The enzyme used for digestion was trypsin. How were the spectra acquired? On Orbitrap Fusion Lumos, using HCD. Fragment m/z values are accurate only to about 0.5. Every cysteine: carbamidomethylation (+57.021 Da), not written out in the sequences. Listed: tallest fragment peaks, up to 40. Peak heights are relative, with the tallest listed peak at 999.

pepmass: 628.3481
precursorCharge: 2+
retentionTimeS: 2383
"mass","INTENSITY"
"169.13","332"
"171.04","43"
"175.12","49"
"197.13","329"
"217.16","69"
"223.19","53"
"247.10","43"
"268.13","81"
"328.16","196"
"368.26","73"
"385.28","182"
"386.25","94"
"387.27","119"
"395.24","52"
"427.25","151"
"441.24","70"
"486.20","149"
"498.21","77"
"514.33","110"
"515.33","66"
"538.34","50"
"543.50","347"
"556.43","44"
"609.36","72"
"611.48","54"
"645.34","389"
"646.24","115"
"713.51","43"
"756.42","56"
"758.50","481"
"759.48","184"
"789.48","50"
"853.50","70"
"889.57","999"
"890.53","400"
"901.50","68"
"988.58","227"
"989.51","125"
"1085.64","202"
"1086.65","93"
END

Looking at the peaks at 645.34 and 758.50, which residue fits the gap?
For a gap of 113.16, the match is leucine or isoleucine (L/I), with residue mass 113.08.

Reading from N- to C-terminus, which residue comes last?
R = arginine.

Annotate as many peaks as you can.
- 171.04: b2
- 175.12: y1
- 268.13: b3
- 368.26: y3-NH3
- 385.28: y3
- 498.21: b5
- 514.33: y4
- 543.50: y9++
- 611.48: b6
- 645.34: y5
- 646.24: y5 iso1
- 758.50: y6
- 759.48: y6 iso1
- 853.50: b8-H2O
- 889.57: y7
- 890.53: y7 iso1
- 988.58: y8
- 989.51: y8 iso1
- 1085.64: y9
- 1086.65: y9 iso1

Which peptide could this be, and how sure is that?
  GLPVMIMEPLR 99%